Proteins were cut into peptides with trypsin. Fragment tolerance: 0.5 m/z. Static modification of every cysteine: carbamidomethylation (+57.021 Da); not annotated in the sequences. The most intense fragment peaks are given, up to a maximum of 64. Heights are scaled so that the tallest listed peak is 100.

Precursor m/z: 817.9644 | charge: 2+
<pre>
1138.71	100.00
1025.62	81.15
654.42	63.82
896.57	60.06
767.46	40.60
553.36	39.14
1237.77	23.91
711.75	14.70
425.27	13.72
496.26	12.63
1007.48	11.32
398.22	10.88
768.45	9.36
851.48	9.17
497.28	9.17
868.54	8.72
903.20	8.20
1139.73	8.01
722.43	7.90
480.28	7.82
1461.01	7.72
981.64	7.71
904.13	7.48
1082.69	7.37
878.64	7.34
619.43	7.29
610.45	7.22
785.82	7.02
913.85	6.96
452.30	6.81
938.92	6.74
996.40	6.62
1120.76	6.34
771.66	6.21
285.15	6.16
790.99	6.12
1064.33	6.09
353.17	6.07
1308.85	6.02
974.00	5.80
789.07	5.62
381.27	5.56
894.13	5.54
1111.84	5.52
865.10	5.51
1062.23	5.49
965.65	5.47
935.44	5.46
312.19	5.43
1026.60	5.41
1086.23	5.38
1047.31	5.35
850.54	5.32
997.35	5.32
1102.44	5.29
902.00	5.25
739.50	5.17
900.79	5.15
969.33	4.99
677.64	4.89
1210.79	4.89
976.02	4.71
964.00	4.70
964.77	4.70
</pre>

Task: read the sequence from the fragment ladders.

The 2+ precursor ion, m/z 817.9644, has neutral mass 1633.914 Da.

The y ions, taken from the C-terminus, build up from water plus a proton (19.018):
y2 312.19: +293.17 = a gap consistent with H + R
y3 425.27: +113.08 = L/I
y4 496.26: +70.99 = A
y5 553.36: +57.10 = G
y6 654.42: +101.06 = T
y7 767.46: +113.04 = L/I
y8 896.57: +129.11 = E
y9 1025.62: +129.05 = E
y10 1138.71: +113.09 = L/I
y11 1237.77: +99.06 = V
y12 1308.85: +71.08 = A
Taking the last y ion from MH+ leaves 326.07 = maybe Y + Y

b fragments, read from the N-terminus, starting with one proton (1.007):
b ion 398.22: +397.21 = unidentified residues
b ion 610.45: +212.23 = a gap consistent with D + P, or L/I + V
b ion 739.50: +129.05 = E
b ion 868.54: +129.04 = E
b ion 981.64: +113.10 = L/I
b ion 1082.69: +101.05 = T
b ion 1139.73: +57.04 = G
b ion 1210.79: +71.06 = A
b ion 1461.01: +250.22 = a gap consistent with H + L/I, or S + Y
Going from the last b ion to the whole peptide (MH+ minus water): 155.90 = R

From b 1461.01, y 312.19 and the neutral mass: 137.27 = H

Together the steps give [gap 326.07]AVLEELTGALHR, with each open stretch written as its mass. Read L as L or I.

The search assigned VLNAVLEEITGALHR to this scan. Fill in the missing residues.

- VLN: calculated 326.195, observed 326.07
Its calculated mass is 1633.915 Da, and the precursor gives 1633.914.

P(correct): 0.99
Peak identities: y10 1138.71, y9 1025.62, y6 654.42, y8 896.57, y7 767.46, y5 553.36, y11 1237.77, y3 425.27, y4 496.26, b4 398.22, y7 13C 768.45, b8-NH3 851.48, b8 868.54, b11 1139.73, b7-NH3 722.43, b5-NH3 480.28, b14 1461.01, b9 981.64, b10 1082.69, y8-H2O 878.64, y11^2 619.43, b6 610.45, y10-H2O 1120.76, y12 1308.85, b4-NH3 381.27, y2 312.19, y9 13C 1026.60, b8-H2O 850.54, b7 739.50, b12 1210.79